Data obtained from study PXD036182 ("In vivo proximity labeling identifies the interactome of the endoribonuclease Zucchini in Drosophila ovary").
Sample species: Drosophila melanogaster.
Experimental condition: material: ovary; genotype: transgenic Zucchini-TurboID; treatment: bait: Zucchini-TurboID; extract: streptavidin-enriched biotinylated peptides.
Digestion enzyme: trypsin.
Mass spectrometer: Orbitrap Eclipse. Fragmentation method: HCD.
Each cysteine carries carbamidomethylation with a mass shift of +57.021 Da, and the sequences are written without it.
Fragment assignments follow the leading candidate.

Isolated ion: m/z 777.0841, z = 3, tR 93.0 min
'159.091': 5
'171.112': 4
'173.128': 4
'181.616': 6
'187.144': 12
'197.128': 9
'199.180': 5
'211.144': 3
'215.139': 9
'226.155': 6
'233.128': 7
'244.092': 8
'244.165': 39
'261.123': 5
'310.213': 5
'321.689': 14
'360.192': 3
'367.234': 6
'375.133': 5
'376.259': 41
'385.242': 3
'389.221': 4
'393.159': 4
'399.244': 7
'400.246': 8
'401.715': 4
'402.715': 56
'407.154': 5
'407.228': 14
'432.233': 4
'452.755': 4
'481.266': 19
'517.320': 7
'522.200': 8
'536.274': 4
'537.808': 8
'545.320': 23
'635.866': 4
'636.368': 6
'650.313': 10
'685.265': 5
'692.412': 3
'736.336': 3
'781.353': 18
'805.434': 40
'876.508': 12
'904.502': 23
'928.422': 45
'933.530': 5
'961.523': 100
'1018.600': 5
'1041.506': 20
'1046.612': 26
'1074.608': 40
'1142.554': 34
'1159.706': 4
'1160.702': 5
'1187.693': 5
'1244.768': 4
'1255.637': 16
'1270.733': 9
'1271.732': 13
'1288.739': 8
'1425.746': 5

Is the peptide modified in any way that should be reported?
None.

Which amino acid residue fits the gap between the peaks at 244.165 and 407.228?
The gap equals 163.063 and corresponds to tyrosine (Y), which has a residue mass of 163.063.

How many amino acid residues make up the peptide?
Its length is 20 residues.

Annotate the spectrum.
- y2 +PK, 244.165
- y3 +Y, 407.228
- y4 +E, 536.274
- y5 +N, 650.313
- y6 +M, 781.353
- y7 +F, 928.422
- y8 +I, 1041.506
- y9 +T, 1142.554
- y10 +I, 1255.637
- y12 +GI, 1425.746
- b4, 432.233
- b5 +L, 545.320
- b6^2 +P, 321.689
- b7 +Y, 805.434
- b8 +V, 904.502
- b8^2, 452.755
- b9 +G, 961.523
- b9^2, 481.266
- b10 +I, 1074.608
- b10^2, 537.808
- b11 +I, 1187.693
- b12 +T, 1288.739
- y2-H2O, 226.155
- y3-H2O, 389.221
- b12-H2O, 1270.733
- b12-H2O^2, 635.866
- b13-H2O^2, 692.412
- a5, 517.320
- a8, 876.508
- a9, 933.530
- a10, 1046.612
- internal GI, 171.112
- internal IT-CO, 187.144
- internal IT-H2O, 197.128
- internal LP, 211.144
- internal IT, 215.139
- internal PY-CO, 233.128
- internal NE, 244.092
- internal PY, 261.123
- internal PYV, 360.192
- internal MNE, 375.133
- internal GIIT, 385.242
- internal FMN, 393.159
- internal NEY, 407.154
- internal FMNE, 522.200
- b12-H2O^2 iso1, 636.368
- b12-H2O iso1, 1271.732

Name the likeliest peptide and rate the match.
* ARGFLPYVGIITIFMNEYPK 0.99

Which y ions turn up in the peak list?
y2, y3, y4, y5, y6, y7, y8, y9, y10 and y12.

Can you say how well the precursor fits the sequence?
The deviation from the calculated m/z of 777.0853 is -1.5 ppm.